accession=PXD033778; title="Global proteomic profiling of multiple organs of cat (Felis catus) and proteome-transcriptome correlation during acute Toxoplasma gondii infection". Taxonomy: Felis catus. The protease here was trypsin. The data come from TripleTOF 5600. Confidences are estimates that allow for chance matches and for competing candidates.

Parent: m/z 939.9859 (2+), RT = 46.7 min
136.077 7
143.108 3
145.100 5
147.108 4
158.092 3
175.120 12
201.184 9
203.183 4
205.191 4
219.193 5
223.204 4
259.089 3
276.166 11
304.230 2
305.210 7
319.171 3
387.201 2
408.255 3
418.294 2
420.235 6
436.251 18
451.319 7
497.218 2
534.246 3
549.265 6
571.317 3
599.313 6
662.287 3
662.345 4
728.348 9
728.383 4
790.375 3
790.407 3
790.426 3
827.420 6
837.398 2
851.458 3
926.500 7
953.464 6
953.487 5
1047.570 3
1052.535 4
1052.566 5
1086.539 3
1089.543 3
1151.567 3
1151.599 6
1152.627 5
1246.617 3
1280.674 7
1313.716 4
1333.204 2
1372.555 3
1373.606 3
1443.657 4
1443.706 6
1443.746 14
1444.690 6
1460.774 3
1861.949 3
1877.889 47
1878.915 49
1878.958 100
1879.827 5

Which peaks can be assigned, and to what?
prec 1878.96
b1 436.25
y1 175.12
y2 276.17
b3 728.35
b5 926.50
imm. Y 136.08
cleaved tag 305.21
y10 1151.60
b2 599.31
y8 953.46
y12 1443.71
y5 549.27
b4 827.42
y9 1052.54
y6 662.35
a1 408.26
b6 1089.54
a2 571.32
y1-NH3 158.09
y7 790.41
y3-H2O 387.20

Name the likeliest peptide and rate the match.
(+304.21)-MYEVVYQIGSETR
How sure: 99%

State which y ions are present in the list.
y1, y2, y5, y6, y7, y8, y9, y10 and y12.

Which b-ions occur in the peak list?
b1, b2, b3, b4, b5 and b6.

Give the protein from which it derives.
Prenylcysteine oxidase 1 (PCYOX1, A0ABI7X930), residues 341 to 353.

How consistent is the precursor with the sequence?
The calculated m/z is 939.9823, so the error is +3.9 ppm.